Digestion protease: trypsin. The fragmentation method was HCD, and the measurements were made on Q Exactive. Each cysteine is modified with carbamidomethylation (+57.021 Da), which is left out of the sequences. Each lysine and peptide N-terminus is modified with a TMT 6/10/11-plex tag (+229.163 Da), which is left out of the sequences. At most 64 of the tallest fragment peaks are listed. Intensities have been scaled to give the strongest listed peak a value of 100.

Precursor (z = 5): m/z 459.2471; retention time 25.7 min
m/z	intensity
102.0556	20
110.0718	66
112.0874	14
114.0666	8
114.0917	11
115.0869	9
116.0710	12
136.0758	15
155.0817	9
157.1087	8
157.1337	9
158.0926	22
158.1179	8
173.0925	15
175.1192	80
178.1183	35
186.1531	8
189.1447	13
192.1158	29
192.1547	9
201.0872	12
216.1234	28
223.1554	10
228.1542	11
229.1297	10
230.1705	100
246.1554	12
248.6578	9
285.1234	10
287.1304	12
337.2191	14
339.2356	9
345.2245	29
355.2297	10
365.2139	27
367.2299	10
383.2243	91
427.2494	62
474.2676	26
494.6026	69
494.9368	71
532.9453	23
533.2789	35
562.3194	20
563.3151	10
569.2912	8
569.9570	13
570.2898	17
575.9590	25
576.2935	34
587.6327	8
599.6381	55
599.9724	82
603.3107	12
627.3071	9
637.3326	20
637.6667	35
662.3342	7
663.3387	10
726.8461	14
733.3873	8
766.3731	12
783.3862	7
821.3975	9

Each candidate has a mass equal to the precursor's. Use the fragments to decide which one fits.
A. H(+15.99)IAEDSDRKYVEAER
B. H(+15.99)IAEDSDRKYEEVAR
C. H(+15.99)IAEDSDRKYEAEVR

B, sequence H(+15.99)IAEDSDRKYEEVAR. b and y ions that find a matching peak: 13 for A, 16 for B and 14 for C.

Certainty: probable, 90%
Annotation:
  175.1192 y1
  246.1554 y2
  345.2245 y3
  474.2676 y4
  603.3107 y5
  766.3731 y6
  562.3194 y7++
  427.2494 y8+++
  494.6026 y10+++
  532.9453 y11+++
  575.9590 y12+++
  599.6381 y13+++
  637.3326 y14+++
  383.2243 b1
  192.1158 b1++
  248.6578 b2++
  157.1087 y1-H2O
  158.0926 y1-NH3
  229.1297 y2-NH3
  355.2297 a1
  173.0925 int AE-CO
  201.0872 int AE
  102.0556 imm. E
  110.0718 imm. H
  112.0874 imm. R-NH3
  136.0758 imm. Y
  230.1705 cleaved tag
  494.9368 y10+++ 13C
  533.2789 y11+++ 13C
  576.2935 y12+++ 13C
  599.9724 y13+++ 13C
  637.6667 y14+++ 13C